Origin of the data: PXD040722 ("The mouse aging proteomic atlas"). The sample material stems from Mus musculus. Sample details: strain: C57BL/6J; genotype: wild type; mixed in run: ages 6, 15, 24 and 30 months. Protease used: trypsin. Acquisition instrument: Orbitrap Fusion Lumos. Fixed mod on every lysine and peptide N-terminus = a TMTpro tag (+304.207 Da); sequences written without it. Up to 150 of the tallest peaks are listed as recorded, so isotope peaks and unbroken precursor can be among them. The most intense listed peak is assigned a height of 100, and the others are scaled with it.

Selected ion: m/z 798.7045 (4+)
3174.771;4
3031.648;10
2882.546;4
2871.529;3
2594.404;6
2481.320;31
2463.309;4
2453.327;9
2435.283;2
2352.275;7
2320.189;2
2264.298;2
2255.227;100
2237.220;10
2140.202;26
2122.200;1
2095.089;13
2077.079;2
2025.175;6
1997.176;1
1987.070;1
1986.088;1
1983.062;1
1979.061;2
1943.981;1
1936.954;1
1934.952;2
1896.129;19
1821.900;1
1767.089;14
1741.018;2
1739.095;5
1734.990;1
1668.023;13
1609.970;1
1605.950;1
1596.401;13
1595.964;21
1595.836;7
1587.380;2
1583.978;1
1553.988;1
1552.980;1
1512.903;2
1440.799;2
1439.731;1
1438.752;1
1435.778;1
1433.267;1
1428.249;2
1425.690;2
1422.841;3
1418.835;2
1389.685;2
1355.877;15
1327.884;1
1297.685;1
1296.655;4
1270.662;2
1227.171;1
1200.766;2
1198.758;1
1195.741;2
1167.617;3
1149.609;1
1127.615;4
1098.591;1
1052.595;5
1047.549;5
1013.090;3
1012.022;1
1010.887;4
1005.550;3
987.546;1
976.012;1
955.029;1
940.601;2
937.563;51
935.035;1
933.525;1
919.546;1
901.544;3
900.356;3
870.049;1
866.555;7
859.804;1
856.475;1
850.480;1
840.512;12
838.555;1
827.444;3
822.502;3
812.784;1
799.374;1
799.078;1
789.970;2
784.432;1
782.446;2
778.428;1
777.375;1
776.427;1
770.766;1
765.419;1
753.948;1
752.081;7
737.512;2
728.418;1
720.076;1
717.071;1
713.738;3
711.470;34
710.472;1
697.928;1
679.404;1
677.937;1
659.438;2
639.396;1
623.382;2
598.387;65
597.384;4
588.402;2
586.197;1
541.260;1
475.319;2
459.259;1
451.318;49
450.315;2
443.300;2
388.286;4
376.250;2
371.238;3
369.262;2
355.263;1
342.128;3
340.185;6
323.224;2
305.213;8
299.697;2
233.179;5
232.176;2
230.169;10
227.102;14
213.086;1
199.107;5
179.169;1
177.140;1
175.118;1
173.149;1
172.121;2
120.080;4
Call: KEGKPTNVEEDDPELFK (firm)
Molecular formula: C118[13C]28H235N25[15N]8O44 | Error: +0.7 ppm | Protein match: DnaJ homolog subfamily C member 8 (Dnajc8, Q6NZB0) | Protein's organism: Mus musculus | Observed mass: 3190.789 Da
Interpreted peaks:
| m/z | ion |
|---|---|
| 120.080 | immonium F |
| 199.107 | internal PT |
| 213.086 | internal DP |
| 227.102 | internal PE |
| 299.697 | y2++ |
| 305.213 | cleaved tag |
| 340.185 | internal PEL |
| 342.128 | internal DPE |
| 369.262 | b1++ |
| 451.318 | y1 |
| 541.260 | internal PTNVE |
| 598.387 | y2 |
| 711.470 | y3 |
| 737.512 | b1 |
| 822.502 | y4-H2O |
| 838.555 | a2 |
| 840.512 | y4 |
| 866.555 | b2 |
| 919.546 | y5-H2O |
| 937.563 | y5 |
| 1013.090 | b10++ |
| 1052.595 | y6 |
| 1149.609 | y7-H2O |
| 1167.617 | y7 |
| 1296.655 | y8 |
| 1327.884 | a4 |
| 1355.877 | b4 |
| 1425.690 | y9 |
| 1596.401 | parent++ |
| 1668.023 | b7 |
| 1739.095 | a8 |
| 1767.089 | b8 |
| 1896.129 | b9 |
| 1997.176 | a10 |
| 2025.175 | b10 |
| 2122.200 | b11-H2O |
| 2140.202 | b11 |
| 2237.220 | b12-H2O |
| 2255.227 | b12 |
| 2352.275 | b13 |
| 2453.327 | a14 |
| 2463.309 | b14-H2O |
| 2481.320 | b14 |
| 2594.404 | b15 |